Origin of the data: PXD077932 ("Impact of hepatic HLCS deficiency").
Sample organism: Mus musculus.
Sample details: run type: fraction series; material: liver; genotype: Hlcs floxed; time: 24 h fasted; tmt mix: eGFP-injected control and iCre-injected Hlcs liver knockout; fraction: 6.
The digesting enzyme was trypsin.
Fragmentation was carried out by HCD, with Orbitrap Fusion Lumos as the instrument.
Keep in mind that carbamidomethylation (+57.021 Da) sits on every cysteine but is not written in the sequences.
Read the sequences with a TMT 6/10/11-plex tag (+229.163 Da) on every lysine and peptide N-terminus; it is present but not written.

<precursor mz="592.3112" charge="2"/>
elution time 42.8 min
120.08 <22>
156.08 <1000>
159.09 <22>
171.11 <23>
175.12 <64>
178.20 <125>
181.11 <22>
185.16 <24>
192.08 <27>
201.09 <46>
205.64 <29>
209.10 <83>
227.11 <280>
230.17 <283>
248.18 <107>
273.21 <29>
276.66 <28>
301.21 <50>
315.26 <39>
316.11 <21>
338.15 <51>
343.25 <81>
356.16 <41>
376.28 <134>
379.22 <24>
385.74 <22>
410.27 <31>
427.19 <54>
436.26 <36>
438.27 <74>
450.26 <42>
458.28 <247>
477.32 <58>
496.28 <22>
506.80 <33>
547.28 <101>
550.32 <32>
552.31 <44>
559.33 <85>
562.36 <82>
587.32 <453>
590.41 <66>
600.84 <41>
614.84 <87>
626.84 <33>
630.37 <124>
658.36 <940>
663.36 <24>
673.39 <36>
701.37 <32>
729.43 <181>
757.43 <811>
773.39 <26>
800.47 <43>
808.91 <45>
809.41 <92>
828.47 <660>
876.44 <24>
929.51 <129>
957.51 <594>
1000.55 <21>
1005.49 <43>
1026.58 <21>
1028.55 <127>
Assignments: 156.08 = y1 +H; 227.11 = y2 +A; 356.16 = y3 +E; 427.19 = y4 +A; 343.25 = b1 +L; 458.28 = b2 +D; 587.32 = b3 +E; 658.36 = b4 +A; 757.43 = b5 +V; 828.47 = b6 +A; 957.51 = b7 +E; 1028.55 = b8 +A; 209.10 = y2-H2O; 338.15 = y3-H2O; 315.26 = a1; 559.33 = a3; 630.37 = a4; 729.43 = a5; 800.47 = a6; 929.51 = a7; 1000.55 = a8; 171.11 = int(AV); 201.09 = int(EA); 316.11 = int(DEA); 230.17 = tag ion
Potential peptides:
1) LDEAVAEAH, 0.99
Modifications: only the fixed ones | Molecular formula: C48[13C]4H83N12[15N]O18 | Matched intensity: 78% | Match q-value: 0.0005 | Precursor neutral mass: 1182.608 Da